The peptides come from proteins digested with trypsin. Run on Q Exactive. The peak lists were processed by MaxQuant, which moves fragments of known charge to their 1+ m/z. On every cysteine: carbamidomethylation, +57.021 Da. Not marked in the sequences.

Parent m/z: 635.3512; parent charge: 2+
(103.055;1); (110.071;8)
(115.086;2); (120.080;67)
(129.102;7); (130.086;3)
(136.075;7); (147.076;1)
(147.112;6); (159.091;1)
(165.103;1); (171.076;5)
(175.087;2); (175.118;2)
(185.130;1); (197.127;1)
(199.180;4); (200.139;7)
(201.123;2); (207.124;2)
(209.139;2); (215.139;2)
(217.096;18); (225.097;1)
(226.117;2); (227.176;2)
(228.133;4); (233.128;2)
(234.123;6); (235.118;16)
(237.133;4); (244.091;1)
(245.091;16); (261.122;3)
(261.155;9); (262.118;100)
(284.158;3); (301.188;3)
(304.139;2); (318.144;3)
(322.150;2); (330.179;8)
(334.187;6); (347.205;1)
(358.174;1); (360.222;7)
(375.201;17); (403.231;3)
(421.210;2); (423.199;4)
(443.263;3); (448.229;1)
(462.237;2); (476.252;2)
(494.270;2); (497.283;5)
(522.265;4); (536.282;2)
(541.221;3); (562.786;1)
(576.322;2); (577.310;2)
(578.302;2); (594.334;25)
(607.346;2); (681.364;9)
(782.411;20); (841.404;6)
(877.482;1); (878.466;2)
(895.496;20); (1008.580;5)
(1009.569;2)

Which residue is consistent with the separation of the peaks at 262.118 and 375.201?
A residue mass of 113.084, that of leucine or isoleucine (L/I), matches the observed gap of 113.083.

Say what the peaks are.
147.112 is y1, 261.155 is y2, 360.222 is y3, 497.283 is y4, 594.334 is y5, 681.364 is y6, 782.411 is y7, 895.496 is y8, 1008.580 is y9, 262.118 is b2, 375.201 is b3, 129.102 is y1-18, 130.086 is y1-17, 577.310 is y5-17, 877.482 is y8-18, 878.466 is y8-17, 245.091 is b2-17, 358.174 is b3-17, 234.123 is a2, 347.205 is a3, 197.127 is int LT-18, 199.180 is int IL-28, 200.139 is int NI-28, 207.124 is int PH-28, 209.139 is int HV-28, 215.139 is int LT, 227.176 is int IL, 228.133 is int NI, 235.118 is int PH, 237.133 is int HV, 304.139 is int SPH-18, 322.150 is int SPH, 334.187 is int PHV, 423.199 is int TSPH, 448.229 is int PHVN, 110.071 is imm(H), 120.080 is imm(F)

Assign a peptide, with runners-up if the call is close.
FNILTSPHVNK
Confidence in the match: 0.99

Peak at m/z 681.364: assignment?
Assignment for m/z 681.364: y6, i.e. the last 6 residues (SPHVNK), charge 1+.

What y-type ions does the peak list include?
y1, y2, y3, y4, y5, y6, y7, y8 and y9.

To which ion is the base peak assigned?
m/z 262.118 is labelled b2, which refers to the first 2 residues (FN), charge 1+.

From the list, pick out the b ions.
b2 and b3.